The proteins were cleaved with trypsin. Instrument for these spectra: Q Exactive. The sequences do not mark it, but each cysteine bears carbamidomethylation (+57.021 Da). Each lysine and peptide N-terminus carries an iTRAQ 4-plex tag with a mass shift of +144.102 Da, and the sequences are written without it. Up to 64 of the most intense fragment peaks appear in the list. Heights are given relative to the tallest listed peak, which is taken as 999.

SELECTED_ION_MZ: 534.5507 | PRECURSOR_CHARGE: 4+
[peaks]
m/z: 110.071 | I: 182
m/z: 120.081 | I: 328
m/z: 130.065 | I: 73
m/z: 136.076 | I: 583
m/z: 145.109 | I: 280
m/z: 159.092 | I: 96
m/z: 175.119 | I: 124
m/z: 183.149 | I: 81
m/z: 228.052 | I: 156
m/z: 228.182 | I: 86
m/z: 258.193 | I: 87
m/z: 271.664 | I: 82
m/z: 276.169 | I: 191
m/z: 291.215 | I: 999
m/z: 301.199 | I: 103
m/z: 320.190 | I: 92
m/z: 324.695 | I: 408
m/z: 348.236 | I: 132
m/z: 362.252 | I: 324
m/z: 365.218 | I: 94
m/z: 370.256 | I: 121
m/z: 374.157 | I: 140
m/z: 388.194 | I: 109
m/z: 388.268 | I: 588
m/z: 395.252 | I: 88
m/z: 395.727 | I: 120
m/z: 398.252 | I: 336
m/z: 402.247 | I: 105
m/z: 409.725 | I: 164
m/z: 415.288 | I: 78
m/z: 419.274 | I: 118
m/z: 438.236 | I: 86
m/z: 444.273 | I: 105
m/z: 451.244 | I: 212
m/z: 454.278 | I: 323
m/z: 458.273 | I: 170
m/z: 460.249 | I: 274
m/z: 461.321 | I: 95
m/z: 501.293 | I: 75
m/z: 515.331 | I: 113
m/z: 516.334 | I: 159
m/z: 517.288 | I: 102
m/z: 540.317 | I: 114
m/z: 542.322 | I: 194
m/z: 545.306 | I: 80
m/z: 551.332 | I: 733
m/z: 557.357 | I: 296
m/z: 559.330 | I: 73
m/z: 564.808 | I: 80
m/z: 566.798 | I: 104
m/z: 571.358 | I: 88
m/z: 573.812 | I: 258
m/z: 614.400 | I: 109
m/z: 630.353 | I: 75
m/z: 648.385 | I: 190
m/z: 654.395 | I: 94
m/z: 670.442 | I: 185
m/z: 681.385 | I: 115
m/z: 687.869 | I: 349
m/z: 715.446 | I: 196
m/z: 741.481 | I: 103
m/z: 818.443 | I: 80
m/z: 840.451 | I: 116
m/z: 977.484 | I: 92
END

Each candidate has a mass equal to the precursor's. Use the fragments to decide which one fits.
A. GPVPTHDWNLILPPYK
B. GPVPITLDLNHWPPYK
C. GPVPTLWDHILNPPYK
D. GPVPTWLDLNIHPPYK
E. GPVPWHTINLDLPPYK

Choice E, GPVPWHTINLDLPPYK.

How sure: 0.99
Annotation: 110.071 (Imm-H), 136.076 (Imm-Y), 145.109 (intact tag), 159.092 (Imm-W), 276.169 (y3++), 291.215 (y1), 324.695 (y4++), 370.256 (a3), 398.252 (b3), 409.725 (b6++), 451.244 (b7-H2O++), 454.278 (y2), 460.249 (b7++), 551.332 (y3), 564.808 (b9-H2O++), 573.812 (b9++), 630.353 (b10++), 648.385 (y4), 681.385 (b5), 687.869 (b11++), 818.443 (b6)